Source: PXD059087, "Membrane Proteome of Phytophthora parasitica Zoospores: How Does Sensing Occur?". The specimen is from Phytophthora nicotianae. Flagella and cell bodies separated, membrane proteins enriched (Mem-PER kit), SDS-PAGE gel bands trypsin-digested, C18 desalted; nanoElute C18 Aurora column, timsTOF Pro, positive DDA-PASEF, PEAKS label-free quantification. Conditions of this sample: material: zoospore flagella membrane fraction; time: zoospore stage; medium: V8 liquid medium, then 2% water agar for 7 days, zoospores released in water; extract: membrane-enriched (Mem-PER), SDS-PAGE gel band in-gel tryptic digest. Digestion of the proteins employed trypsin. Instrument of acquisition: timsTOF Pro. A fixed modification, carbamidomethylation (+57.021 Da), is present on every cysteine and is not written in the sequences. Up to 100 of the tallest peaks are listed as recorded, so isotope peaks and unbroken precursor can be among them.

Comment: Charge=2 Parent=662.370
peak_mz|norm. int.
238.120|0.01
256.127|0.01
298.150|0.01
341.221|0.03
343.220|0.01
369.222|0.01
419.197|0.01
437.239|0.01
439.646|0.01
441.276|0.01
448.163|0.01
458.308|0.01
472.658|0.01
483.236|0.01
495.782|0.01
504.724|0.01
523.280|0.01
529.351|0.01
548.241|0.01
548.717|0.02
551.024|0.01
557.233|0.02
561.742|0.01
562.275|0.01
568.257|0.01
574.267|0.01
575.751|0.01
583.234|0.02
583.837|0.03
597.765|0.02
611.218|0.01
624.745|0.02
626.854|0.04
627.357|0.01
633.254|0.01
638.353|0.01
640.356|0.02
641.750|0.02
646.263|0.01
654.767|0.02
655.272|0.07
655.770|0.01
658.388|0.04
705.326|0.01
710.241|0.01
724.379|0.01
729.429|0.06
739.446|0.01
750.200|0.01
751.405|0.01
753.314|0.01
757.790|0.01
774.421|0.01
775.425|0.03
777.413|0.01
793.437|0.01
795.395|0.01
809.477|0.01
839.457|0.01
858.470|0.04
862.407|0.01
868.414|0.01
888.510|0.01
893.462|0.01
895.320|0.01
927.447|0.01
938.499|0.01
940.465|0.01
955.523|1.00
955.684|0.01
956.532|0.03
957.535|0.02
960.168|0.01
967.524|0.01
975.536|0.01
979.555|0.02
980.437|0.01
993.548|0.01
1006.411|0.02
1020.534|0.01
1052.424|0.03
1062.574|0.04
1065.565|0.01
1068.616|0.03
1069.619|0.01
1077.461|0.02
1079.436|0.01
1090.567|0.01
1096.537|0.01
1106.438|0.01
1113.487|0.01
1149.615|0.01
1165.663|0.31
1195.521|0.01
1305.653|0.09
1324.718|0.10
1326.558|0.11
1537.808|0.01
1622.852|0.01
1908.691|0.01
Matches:
* ASPLPEAEAGILR (prob. 99%)
Matched intensity: 59%; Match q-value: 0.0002; Neutral mass: 1322.725 Da; Cleavage: one end was not made by the enzyme; Order not fixed by the main ion series: G10-L12
Annotated peaks: 458.308 (y4); 529.351 (y5); 658.388 (y6); 729.429 (y7); 858.470 (y8); 955.523 (y9); 1068.616 (y10); 1165.663 (y11); 626.854 (y12²⁺); 256.127 (b3); 369.222 (b4); 795.395 (b8); 1149.615 (b12); 441.276 (y4-NH3); 938.499 (y9-NH3); 238.120 (b3-H2O); 341.221 (a4); 437.239 (int(PLPE)); 627.357 (y12²⁺ isotope); 956.532 (y9 isotope); 957.535 (y9 2nd isotope); 1069.619 (y10 isotope)